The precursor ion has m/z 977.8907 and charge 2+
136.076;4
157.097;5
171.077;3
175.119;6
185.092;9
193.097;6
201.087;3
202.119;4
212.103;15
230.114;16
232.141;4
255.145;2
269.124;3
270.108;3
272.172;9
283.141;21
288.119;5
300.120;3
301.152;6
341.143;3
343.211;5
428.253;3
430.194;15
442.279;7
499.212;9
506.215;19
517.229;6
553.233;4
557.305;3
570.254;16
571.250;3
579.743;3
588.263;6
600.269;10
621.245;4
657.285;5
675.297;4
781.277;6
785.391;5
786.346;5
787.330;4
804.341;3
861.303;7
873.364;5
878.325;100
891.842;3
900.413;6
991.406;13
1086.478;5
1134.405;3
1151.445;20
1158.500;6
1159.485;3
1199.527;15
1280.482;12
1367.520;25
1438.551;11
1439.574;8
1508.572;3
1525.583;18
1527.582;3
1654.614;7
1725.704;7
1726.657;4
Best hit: (cam)-ATAESASEC(cam)LPC(cam)DC(cam)NGR [0.70]
Measured neutral mass: 1953.767 Da
Assigned peaks:
- 175.119: y1
- 201.087: internal AE
- 202.119: a2
- 212.103: b2-H2O
- 230.114: b2
- 232.141: y2
- 270.108: internal AES-H2O
- 283.141: b3-H2O
- 288.119: internal AES
- 301.152: b3
- 430.194: b4
- 499.212: b5-H2O
- 506.215: y4
- 517.229: b5
- 570.254: b6-H2O
- 588.263: b6
- 621.245: y5
- 657.285: b7-H2O
- 675.297: b7
- 781.277: y6
- 804.341: b8
- 861.303: y7-NH3
- 878.325: y7
- 991.406: y8
- 1134.405: y9-NH3
- 1151.445: y9
- 1280.482: y10
- 1367.520: y11
- 1438.551: y12
- 1508.572: y13-NH3
- 1525.583: y13
- 1654.614: y14

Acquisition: The material is from Sus scrofa domesticus. The sample: material: decellularized heart extracellular matrix hydrogel. Cleaved with trypsin. Acquisition details: instrument Q Exactive HF, fragmentation HCD.